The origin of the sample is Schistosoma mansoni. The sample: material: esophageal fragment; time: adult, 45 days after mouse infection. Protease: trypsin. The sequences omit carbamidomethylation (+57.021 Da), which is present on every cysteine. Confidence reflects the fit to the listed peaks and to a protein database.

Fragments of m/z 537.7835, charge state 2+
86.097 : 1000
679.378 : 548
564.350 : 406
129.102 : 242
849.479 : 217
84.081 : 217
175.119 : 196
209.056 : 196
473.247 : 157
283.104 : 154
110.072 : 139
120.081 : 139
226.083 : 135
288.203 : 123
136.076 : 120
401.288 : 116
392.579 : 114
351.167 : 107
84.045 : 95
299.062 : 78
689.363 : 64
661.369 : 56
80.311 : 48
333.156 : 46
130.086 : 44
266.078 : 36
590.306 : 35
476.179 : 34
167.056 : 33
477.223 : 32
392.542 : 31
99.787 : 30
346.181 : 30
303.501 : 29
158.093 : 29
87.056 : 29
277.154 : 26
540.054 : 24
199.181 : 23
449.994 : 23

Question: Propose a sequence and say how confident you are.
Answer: [-17.0265]-QNGLDYIIR (99%)

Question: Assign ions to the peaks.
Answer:
| m/z | ion |
|---|---|
| 84.045 | a_1 |
| 86.097 | imm L/I |
| 87.056 | imm N |
| 136.076 | imm Y |
| 158.093 | y_1-NH3 |
| 175.119 | y_1 |
| 209.056 | b_2-NH3 |
| 226.083 | b_2 |
| 266.078 | b_3-NH3 |
| 277.154 | internal YI |
| 283.104 | b_3 |
| 288.203 | y_2 |
| 401.288 | y_3 |
| 564.350 | y_4 |
| 661.369 | y_5-H2O |
| 679.378 | y_5 |
| 849.479 | y_7 |

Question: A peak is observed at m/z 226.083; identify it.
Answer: At m/z 226.083 the ion is b_2, which denotes the first 2 residues (QN), charge 1+.

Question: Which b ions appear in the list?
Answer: b2 and b3.

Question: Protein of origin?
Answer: protein-serine/threonine phosphatase (G4V8L2), residues 402 to 410; it is shared, with other genes numbering 1.